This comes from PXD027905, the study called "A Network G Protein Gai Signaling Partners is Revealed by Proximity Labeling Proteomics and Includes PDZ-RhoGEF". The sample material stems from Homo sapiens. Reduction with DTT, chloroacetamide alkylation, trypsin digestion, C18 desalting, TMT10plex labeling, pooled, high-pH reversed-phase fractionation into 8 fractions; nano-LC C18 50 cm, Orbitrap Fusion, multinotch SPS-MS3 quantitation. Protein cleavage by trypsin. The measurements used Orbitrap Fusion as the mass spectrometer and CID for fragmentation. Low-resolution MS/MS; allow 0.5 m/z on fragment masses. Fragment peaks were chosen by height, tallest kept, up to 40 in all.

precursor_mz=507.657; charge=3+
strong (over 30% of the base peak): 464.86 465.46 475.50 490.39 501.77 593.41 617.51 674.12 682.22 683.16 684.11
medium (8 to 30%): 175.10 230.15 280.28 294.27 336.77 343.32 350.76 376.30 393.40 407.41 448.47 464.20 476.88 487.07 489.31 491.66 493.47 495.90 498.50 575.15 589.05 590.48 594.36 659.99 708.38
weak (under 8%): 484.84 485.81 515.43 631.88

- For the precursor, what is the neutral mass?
  Taking the proton mass 1.00728 off the m/z and then multiplying by 3 gives 1519.949 Da.

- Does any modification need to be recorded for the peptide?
  Yes. Present: a TMT 6/10/11-plex tag on the N-terminus and a TMT 6/10/11-plex tag on K1.

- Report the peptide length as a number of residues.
  A total of 9 residues.

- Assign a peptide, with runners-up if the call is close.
  (+229.16)-K(+229.16)LIDTFGIR (confident)

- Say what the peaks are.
  y1	175.10
y5	593.41
y6	708.38
b1²⁺	294.27
b2²⁺	350.76
b3²⁺	407.41
b4²⁺	464.86
b5²⁺	515.43
b6²⁺	589.05
b7²⁺	617.51
b8²⁺	674.12
parent-H2O³⁺	501.77
y5 iso1	594.36